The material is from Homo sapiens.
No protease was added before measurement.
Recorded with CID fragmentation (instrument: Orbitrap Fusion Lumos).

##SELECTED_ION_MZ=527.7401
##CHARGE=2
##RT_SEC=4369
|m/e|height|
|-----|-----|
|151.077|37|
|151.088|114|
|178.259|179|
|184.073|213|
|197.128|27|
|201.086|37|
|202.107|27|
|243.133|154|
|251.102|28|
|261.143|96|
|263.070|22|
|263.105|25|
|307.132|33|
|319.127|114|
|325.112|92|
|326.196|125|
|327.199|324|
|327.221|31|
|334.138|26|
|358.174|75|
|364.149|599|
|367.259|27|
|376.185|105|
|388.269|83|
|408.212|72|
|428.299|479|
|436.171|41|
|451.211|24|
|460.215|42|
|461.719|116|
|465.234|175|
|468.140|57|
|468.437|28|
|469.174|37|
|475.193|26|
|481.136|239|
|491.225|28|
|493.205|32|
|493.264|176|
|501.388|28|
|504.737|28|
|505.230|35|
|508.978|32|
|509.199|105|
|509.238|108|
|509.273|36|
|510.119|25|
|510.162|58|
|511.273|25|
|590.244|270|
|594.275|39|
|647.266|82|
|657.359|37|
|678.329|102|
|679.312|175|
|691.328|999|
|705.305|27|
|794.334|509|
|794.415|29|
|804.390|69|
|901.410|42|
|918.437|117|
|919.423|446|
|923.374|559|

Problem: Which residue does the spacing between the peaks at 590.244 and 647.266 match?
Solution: Gap of 57.022 observed, consistent with residue mass 57.021 for glycine (G).

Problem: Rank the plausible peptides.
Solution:
- AEYPEGFEI, 0.99

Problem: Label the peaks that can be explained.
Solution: b2 201.09, y2-H2O 243.13, y2 261.14, int. EGF 334.14, b3 364.15, y3 408.21, y4 465.23, b5 590.24, y5 594.28, b6 647.27, y6 691.33, b7 794.33, b8 923.37

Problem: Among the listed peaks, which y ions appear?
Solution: y2, y3, y4, y5 and y6.

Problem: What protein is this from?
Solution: Long-chain-fatty-acid--CoA ligase 4 (ACSL4, O60488), residues 236 to 244.

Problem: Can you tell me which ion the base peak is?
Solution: m/z 691.328 is labelled y6, which refers to the last 6 residues (PEGFEI), charge 1+.

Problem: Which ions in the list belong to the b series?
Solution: b2, b3, b5, b6, b7 and b8.